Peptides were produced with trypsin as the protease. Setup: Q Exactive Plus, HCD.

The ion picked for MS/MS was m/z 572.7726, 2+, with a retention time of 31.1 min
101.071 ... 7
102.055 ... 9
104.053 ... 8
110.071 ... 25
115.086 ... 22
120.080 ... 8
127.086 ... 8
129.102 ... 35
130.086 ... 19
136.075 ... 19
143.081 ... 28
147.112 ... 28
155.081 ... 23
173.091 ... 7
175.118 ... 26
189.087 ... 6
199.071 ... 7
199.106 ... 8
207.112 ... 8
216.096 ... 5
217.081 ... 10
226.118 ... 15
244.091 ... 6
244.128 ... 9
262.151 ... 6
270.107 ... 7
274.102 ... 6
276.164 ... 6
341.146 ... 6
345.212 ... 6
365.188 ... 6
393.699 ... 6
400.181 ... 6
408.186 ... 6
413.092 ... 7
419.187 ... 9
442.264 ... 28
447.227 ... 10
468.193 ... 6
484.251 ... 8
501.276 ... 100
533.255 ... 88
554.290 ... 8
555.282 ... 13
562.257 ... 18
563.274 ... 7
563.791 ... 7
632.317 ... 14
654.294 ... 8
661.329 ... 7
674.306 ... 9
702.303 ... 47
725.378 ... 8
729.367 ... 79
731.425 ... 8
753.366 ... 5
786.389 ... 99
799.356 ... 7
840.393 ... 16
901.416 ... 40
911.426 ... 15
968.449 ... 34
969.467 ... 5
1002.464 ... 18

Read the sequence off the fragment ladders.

The neutral mass is 1143.531 Da for the 2+ precursor at m/z 572.7726.

y series, read from the C-terminus, beginning at water plus a proton (19.018):
y1 175.118: +156.100 = R
y2 276.164: +101.046 = T
y4 501.276: +225.112 = a gap (could be P + Q, in either order)
y5 632.317: +131.041 = M
y6 729.367: +97.050 = P
y7 786.389: +57.022 = G
y8 901.416: +115.027 = D
y9 1002.464: +101.048 = T
Spacing between the final y ion and MH+: 142.07 = tentatively A + A

We read the b series from the N-terminus, starting from a proton (1.007):
b2 143.081: +142.074 = tentatively A + A
b3 244.128: +101.047 = T

That gives {142.074}TDGPM{225.112}TR; these steps do not settle the rest.

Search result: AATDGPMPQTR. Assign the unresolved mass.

- AA: calculated 142.074, observed 142.074
- PQ: calculated 225.111, observed 225.112
The whole peptide comes to 1143.534 Da, against 1143.531 measured.

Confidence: secure, 99%
Fragment ions: 175.12 = y1, 276.16 = y2, 501.28 = y4, 632.32 = y5, 729.37 = y6, 365.19 = y6++, 786.39 = y7, 393.70 = y7++, 901.42 = y8, 1002.46 = y9, 143.08 = b2, 244.13 = b3, 484.25 = y4-NH3, 226.12 = b3-H2O, 341.15 = b4-H2O, 115.09 = a2, 127.09 = int. GP-CO, 155.08 = int. GP, 173.09 = int. AT, 189.09 = int. TD-CO, 199.07 = int. TD-H2O, 217.08 = int. TD, 270.11 = int. DGP, 274.10 = int. TDG, 101.07 = immonium Q, 104.05 = immonium M